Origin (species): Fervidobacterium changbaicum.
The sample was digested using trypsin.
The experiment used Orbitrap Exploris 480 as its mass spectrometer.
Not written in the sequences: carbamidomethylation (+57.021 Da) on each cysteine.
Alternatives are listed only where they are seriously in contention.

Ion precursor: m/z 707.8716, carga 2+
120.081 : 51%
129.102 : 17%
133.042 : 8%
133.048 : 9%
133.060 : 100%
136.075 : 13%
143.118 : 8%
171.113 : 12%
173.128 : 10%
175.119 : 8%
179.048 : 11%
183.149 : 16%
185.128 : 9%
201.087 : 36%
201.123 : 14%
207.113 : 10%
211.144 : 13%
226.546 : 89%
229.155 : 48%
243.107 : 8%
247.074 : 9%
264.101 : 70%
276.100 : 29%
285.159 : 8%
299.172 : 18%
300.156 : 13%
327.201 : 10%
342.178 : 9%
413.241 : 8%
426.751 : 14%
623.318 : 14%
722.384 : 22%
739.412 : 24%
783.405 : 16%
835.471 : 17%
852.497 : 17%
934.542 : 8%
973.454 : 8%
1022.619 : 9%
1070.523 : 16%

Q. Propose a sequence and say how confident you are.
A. LANVQNVLVAEMN
Match confidence: 99%

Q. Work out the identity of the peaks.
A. y1 (133.06) | b2 (185.13) | y2-NH3 (247.07) | y2 (264.10) | ANV internal (285.16) | b3 (299.17) | VAE internal (300.16) | NVL internal (327.20) | NVQ internal (342.18) | LVAE internal (413.24) | b6-NH3 (623.32) | b7-NH3 (722.38) | b7 (739.41) | b8-NH3 (835.47) | b8 (852.50) | b9-NH3 (934.54)

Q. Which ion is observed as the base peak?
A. The peak at m/z 133.060 is y1: the last residue (N), charge 1+.

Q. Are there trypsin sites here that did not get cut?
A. Zero.

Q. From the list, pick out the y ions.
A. y1 and y2.